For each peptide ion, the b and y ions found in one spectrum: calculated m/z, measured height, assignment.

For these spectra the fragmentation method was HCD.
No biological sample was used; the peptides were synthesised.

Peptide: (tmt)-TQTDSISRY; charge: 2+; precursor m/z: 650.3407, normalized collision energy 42
182.081 5 y(1)
331.218 18 b(1)
338.182 6 y(2)
425.214 6 y(3)
459.276 20 b(2)
538.298 5 y(4)
559.804 11 b(8)++
560.324 13 b(3)
625.330 70 y(5)
675.351 100 b(4)
740.357 6 y(6)
762.383 71 b(5)
841.405 7 y(7)
875.467 11 b(6)
962.499 12 b(7)
969.464 9 y(8)

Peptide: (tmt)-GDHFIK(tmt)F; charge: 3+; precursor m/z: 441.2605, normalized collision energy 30
166.086 4 y(1)
270.142 59 b(3)++
343.677 35 b(4)++
400.219 3 b(5)++
402.219 48 b(2)
523.344 85 y(2)
539.278 100 b(3)
636.428 37 y(3)
686.346 10 b(4)
783.497 8 y(4)

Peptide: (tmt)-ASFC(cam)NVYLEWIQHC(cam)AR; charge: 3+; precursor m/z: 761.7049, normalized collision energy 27
175.119 18 y(1)
246.156 9 y(2)
272.126 10 y(4)++
301.207 3 b(1)
336.156 6 y(5)++
388.239 4 b(2)
392.698 15 y(6)++
406.187 50 y(3)
485.737 51 y(7)++
535.308 15 b(3)
543.246 65 y(4)
550.259 32 y(8)++
606.801 31 y(9)++
671.304 98 y(5)
688.332 28 y(10)++
695.338 21 b(4)
737.867 5 y(11)++
784.388 71 y(6)
809.381 76 b(5)
908.450 100 b(6)
939.464 7 b(13)++
970.468 58 y(7)
1019.479 5 b(14)++
1054.998 7 b(15)++
1071.513 41 b(7)
1099.510 54 y(8)
1184.597 11 b(8)
1212.594 31 y(9)
1313.640 38 b(9)
1375.658 21 y(10)
1499.719 4 b(10)

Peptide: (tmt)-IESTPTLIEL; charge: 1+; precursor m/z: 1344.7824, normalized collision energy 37
261.145 2 y(2)
343.254 56 b(1)
374.229 1 y(3)
472.297 100 b(2)
559.329 95 b(3)
588.360 4 y(5)
660.377 83 b(4)
685.413 3 y(6)
757.429 2 b(5)
786.461 3 y(7)
858.477 49 b(6)
971.561 28 b(7)
1084.645 8 b(8)
1213.688 3 b(9)

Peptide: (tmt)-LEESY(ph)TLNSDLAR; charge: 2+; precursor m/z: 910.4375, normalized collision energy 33
175.119 48 y(1)
246.156 13 y(2)
343.254 43 b(1)
359.240 100 y(3)
472.297 45 b(2)
474.267 8 y(4)
561.299 12 y(5)
601.339 25 b(3)
675.342 10 y(6)
688.371 9 b(4)
788.426 6 y(7)
889.474 8 y(8)
931.401 8 b(5)
1032.449 8 b(6)
1132.503 3 y(9)
1145.533 8 b(7)
1219.535 10 y(10)
1259.576 6 b(8)
1346.608 2 b(9)
1348.578 4 y(11)
1461.635 19 b(10)
1477.621 8 y(12)
1574.719 3 b(11)
1645.756 6 b(12)

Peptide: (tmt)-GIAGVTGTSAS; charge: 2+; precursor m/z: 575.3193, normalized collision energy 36
106.050 6 y(1)
177.087 9 y(2)
287.192 3 b(1)
400.276 13 b(2)
471.313 20 b(3)
528.334 62 b(4)
627.403 100 b(5)
728.450 44 b(6)
785.472 31 b(7)
886.520 11 b(8)
973.552 3 b(9)

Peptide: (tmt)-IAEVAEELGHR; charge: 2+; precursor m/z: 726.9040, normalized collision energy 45
175.119 100 y(1)
312.178 11 y(2)
343.254 55 b(1)
369.199 12 y(3)
414.291 33 b(2)
482.283 29 y(4)
543.334 64 b(3)
611.326 13 y(5)
642.402 30 b(4)
713.440 24 b(5)
811.406 8 y(7)
842.482 19 b(6)
910.474 9 y(8)
971.525 13 b(7)
1039.517 2 y(9)
1110.554 9 y(10)
1278.689 3 b(10)

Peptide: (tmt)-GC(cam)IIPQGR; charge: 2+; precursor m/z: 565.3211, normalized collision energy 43
175.119 51 y(1)
232.140 14 y(2)
287.192 16 b(1)
360.199 3 y(3)
447.222 87 b(2)
457.252 57 y(4)
560.306 100 b(3)
570.336 12 y(5)
673.390 45 b(4)
683.420 6 y(6)
843.451 5 y(7)
898.502 2 b(6)

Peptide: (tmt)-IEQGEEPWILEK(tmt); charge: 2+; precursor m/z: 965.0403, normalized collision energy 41
343.254 79 b(1)
376.276 91 y(1)
472.297 92 b(2)
505.318 53 y(2)
600.355 48 b(3)
618.402 67 y(3)
657.377 40 b(4)
731.486 32 y(4)
786.419 89 b(5)
915.462 100 b(6)
917.566 8 y(5)
1012.515 20 b(7)
1014.619 46 y(6)
1143.661 5 y(7)
1198.594 24 b(8)
1272.704 1 y(8)
1311.678 7 b(9)
1329.725 4 y(9)
1424.762 2 b(10)
1553.805 2 b(11)
1586.826 1 y(11)

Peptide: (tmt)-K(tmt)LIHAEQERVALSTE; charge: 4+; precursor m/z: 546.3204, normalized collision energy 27
148.060 73 y(1)
249.108 38 y(2)
294.218 7 b(1)++
317.557 3 b(4)+++
336.140 4 y(3)
341.236 2 b(5)+++
350.760 3 b(2)++
384.250 6 b(6)+++
407.302 11 b(3)++
426.936 2 b(7)+++
469.950 1 b(8)+++
475.831 15 b(4)++
511.350 4 b(5)++
521.984 7 b(9)+++
555.007 6 b(10)+++
575.871 5 b(6)++
578.686 37 b(11)+++
616.380 64 b(12)+++
645.391 100 b(13)+++
679.074 40 b(14)+++
704.422 4 b(8)++
867.525 3 b(11)++
924.067 1 b(12)++